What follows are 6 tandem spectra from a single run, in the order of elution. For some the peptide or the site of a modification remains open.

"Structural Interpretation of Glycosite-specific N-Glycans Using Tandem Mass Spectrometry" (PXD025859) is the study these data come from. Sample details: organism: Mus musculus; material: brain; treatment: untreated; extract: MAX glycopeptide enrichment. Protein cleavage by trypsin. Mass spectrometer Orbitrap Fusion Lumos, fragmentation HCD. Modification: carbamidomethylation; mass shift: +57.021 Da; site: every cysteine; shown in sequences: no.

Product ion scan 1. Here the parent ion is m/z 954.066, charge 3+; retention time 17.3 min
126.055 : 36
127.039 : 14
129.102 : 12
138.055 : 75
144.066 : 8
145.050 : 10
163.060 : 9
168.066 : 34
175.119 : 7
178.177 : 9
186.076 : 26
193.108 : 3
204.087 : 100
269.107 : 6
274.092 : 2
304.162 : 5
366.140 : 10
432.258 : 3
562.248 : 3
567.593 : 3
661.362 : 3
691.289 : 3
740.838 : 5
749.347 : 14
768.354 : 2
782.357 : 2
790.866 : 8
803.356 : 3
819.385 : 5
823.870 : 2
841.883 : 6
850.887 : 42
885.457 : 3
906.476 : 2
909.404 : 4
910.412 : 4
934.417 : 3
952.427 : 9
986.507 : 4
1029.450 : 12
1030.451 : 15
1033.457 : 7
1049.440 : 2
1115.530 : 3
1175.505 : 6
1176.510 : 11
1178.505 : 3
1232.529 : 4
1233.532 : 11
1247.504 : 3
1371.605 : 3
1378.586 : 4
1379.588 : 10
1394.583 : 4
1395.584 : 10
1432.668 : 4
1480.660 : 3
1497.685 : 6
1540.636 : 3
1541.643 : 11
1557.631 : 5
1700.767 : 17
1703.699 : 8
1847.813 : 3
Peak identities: 175.119 y1 +R, 432.258 y4 +GSL, 661.362 y6 +TQ, 885.457 y8 +SH, 986.507 y9 +T, 1115.530 y10 +E, 269.107 b2 +HM, 138.055 HexNAc fragment oxonium, 144.066 HexNAc fragment oxonium, 168.066 HexNAc-2H2O oxonium, 186.076 HexNAc-H2O oxonium, 204.087 HexNAc oxonium, 366.140 HexHexNAc oxonium, 567.593 Y1³⁺, 749.347 Y0²⁺, 850.887 Y1²⁺, 952.427 Y2²⁺, 1033.457 Y3²⁺, 1497.685 Y0, 1700.767 Y1
Top candidate: HMN[Glycan:HexNAc2Hex5Fuc1]ETSHTQGSLR (fairly high)
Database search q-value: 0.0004
Measured neutral mass: 2859.176 Da

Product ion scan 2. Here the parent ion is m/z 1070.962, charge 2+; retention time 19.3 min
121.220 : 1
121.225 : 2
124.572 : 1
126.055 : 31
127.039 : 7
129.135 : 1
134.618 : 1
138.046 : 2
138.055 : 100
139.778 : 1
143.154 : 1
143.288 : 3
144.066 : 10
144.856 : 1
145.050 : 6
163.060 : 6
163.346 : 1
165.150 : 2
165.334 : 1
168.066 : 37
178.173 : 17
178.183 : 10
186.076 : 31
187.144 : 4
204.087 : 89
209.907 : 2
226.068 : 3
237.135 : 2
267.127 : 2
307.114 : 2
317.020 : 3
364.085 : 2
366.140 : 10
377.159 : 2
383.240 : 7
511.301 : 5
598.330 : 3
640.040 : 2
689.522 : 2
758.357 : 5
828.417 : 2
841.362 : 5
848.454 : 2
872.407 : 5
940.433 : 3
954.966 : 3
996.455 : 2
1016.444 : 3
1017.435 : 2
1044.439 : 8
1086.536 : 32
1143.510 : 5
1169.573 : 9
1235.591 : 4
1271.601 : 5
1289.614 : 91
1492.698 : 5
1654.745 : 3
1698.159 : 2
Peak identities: 383.240 y3 +HVK, 511.301 y5 +GA, 598.330 y6 +S, 758.357 y7 +C, 872.407 y8 +N, 841.362 b8, 940.433 b9 +V, 187.144 a2, 138.055 HexNAc fragment oxonium, 144.066 HexNAc fragment oxonium, 168.066 HexNAc-2H2O oxonium, 186.076 HexNAc-H2O oxonium, 204.087 HexNAc oxonium, 366.140 HexHexNAc oxonium, 1086.536 Y0, 1289.614 Y1, 1492.698 Y2, 1654.745 Y3, 237.135 internal HV
Top candidate: TLN[Glycan:HexNAc2Hex4]CSGAHVK (fairly high)
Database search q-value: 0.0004
Protein: Disintegrin and metalloproteinase domain-containing protein 22 (Adam22, Q9R1V6)
Location: 630-639
Measured neutral mass: 2139.909 Da

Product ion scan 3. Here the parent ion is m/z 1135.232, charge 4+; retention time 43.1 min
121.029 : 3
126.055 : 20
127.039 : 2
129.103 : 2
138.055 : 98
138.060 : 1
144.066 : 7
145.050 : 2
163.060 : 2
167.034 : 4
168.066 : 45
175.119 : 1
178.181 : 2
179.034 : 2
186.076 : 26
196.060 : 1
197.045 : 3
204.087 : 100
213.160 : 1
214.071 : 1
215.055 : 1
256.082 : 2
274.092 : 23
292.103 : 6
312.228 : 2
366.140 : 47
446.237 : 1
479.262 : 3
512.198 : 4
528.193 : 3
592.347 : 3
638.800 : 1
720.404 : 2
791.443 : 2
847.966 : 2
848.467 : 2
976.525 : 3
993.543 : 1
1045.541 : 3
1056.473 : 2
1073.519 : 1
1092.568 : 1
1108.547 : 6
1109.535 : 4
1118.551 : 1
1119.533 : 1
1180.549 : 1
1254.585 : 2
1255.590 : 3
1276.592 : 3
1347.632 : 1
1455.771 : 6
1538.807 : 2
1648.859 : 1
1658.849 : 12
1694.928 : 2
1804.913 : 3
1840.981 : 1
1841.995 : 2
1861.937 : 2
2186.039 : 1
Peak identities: 1073.519 y10, 213.160 b2 +VL, 312.228 b3 +V, 993.543 b10, 129.103 y1-H2O, 1056.473 y10-NH3, 138.055 HexNAc fragment oxonium, 144.066 HexNAc fragment oxonium, 168.066 HexNAc-2H2O oxonium, 186.076 HexNAc-H2O oxonium, 204.087 HexNAc oxonium, 274.092 NeuAc-H2O oxonium, 292.103 NeuAc oxonium, 366.140 HexHexNAc oxonium, 512.198 HexHexNAcFuc oxonium, 528.193 Hex2HexNAc oxonium, 1455.771 Y0, 1658.849 Y1, 1804.913 Y1+Fuc, 1861.937 Y2, 2186.039 Y4
Top candidate: VLVAPPSEEANTTK, glycosylated (about 3082 Da of glycan, composition uncertain) (fairly high)
Measured neutral mass: 4536.899 Da

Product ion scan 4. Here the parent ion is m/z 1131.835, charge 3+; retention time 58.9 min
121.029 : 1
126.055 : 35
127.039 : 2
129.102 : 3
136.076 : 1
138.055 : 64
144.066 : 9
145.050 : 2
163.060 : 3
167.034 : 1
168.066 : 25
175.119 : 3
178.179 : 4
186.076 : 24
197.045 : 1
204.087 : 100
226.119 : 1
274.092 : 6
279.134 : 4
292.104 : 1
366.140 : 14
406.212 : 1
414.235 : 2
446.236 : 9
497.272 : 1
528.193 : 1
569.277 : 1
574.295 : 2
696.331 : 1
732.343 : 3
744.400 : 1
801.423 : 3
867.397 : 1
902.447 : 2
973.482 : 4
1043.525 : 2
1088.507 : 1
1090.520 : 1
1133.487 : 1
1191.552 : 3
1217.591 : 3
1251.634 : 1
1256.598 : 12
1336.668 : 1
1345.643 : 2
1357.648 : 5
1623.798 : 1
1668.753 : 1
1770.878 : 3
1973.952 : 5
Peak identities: 406.212 y3 +CVK, 569.277 y4 +Y, 732.343 y5 +Y, 902.447 y7 +GI, 973.482 y8 +A, 1088.507 y9 +D, 1256.598 y11 +PA, 1357.648 y12 +T, 414.235 b4, 129.102 y1-H2O, 497.272 b5-H2O, 138.055 HexNAc fragment oxonium, 144.066 HexNAc fragment oxonium, 168.066 HexNAc-2H2O oxonium, 186.076 HexNAc-H2O oxonium, 204.087 HexNAc oxonium, 366.140 HexHexNAc oxonium, 528.193 Hex2HexNAc oxonium, 1770.878 Y0, 1973.952 Y1, 136.076 imm(Y)
Top candidate: ISNVTPADAGIYYCVK plus an N-glycan near 1623 Da; its composition is open (fairly high)
Measured neutral mass: 3392.483 Da

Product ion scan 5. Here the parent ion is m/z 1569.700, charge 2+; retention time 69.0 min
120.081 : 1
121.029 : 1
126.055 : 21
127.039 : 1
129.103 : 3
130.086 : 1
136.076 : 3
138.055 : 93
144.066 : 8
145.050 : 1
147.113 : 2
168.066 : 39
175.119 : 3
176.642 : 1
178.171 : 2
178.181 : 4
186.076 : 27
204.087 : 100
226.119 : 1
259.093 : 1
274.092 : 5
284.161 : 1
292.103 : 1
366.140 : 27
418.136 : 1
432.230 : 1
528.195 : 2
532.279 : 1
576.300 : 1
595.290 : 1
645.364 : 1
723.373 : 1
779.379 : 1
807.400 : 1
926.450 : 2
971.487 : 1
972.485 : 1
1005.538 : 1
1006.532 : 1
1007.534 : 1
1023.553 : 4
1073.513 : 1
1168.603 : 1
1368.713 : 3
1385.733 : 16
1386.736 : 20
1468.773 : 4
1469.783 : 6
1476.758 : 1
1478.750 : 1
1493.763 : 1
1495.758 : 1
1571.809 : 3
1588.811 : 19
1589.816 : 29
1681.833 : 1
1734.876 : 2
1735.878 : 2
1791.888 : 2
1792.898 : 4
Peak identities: 147.113 y1 +K, 576.300 y5, 723.373 y6 +F, 971.487 y8 +TF, 1023.553 b9, 129.103 y1-H2O, 130.086 y1-NH3, 284.161 b3-H2O, 645.364 b6-H2O, 1005.538 b9-H2O, 1006.532 b9-NH3, 138.055 HexNAc fragment oxonium, 144.066 HexNAc fragment oxonium, 168.066 HexNAc-2H2O oxonium, 186.076 HexNAc-H2O oxonium, 204.087 HexNAc oxonium, 366.140 HexHexNAc oxonium, 528.195 Hex2HexNAc oxonium, 1385.733 Y0, 1588.811 Y1, 1734.876 Y1+Fuc, 1791.888 Y2, 120.081 imm(F), 972.485 y8 13C, 1007.534 b9-NH3 13C, 1386.736 Y0 13C, 1589.816 Y1 13C, 1735.878 Y1+Fuc 13C
Top candidate: LSTLTFFNVSEK, glycosylated (about 1753 Da of glycan, composition uncertain) (fairly high)
Measured neutral mass: 3137.385 Da

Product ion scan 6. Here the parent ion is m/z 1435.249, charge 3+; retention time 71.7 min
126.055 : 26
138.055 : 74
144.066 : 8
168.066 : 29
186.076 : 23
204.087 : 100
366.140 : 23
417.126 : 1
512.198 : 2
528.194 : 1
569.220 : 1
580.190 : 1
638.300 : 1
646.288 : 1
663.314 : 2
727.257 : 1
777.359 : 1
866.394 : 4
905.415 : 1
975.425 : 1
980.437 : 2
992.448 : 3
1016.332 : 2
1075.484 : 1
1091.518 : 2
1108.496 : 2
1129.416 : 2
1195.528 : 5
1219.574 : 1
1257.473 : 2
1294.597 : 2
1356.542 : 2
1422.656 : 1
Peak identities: -
Top candidate: no peptide assigned
Measured neutral mass: 4302.725 Da